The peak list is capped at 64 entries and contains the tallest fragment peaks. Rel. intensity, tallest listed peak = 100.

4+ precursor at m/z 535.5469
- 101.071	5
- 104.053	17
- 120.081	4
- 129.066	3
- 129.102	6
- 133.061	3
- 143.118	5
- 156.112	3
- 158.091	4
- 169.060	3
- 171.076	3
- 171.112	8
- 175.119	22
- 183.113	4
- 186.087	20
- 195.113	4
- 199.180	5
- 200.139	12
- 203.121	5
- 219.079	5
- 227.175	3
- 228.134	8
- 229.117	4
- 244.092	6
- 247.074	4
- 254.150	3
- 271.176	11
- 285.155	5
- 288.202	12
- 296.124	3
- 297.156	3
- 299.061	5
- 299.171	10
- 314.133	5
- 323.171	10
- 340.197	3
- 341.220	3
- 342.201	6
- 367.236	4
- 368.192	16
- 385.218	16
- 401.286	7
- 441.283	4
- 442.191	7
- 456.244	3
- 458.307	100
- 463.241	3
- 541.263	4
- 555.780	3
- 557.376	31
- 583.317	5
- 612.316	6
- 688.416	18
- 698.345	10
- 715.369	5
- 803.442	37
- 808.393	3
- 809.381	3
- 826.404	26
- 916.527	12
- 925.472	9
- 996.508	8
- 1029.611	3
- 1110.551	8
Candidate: KGAQPTDQVANLLDMVGLIR (99%)
Modifications: none
Calculated monoisotopic mass: 2138.1518 Da
Precursor mass error: +3.1 ppm
Measured neutral mass: 2138.158 Da
Residues the ladder does not order: K1-Q4, P5-T6
Peak annotations:
mz,ion
101.071,Q immonium
104.053,M immonium
120.081,b_3-18^2
129.066,internal GA
143.118,internal VA-28
158.091,y_1-17
171.112,internal VA
175.119,y_1
186.087,internal AN
199.180,internal LL-28
200.139,internal QV-28
219.079,internal DM-28
227.175,internal LL
228.134,internal QV
229.117,internal LD
244.092,internal DQ
247.074,internal DM
271.176,y_2-17
285.155,internal VAN
288.202,y_2
296.124,internal PTD-18
297.156,internal AQP
299.171,internal QVA
314.133,internal PTD
341.220,internal NLL
342.201,internal LLD
368.192,b_4-17
385.218,b_4
401.286,y_3
441.283,y_4-17
442.191,internal QPTD
456.244,internal NLLD
458.307,y_4
463.241,b_9^2
541.263,internal PTDQV
555.780,b_11^2
557.376,y_5
583.317,b_6
612.316,b_12^2
688.416,y_6
698.345,b_7
803.442,y_7
808.393,b_8-18
809.381,b_8-17
826.404,b_8
916.527,y_8
925.472,b_9
996.508,b_10
1029.611,y_9
1110.551,b_11

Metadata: The material is from Prorocentrum donghaiense. Sample details: material: cells (field phytoplankton); setting: coastal sea, dinoflagellate bloom area; extract: tryptic peptides, high-pH reversed-phase fraction. The protease here was trypsin. Run on Q Exactive HF, fragmented with HCD.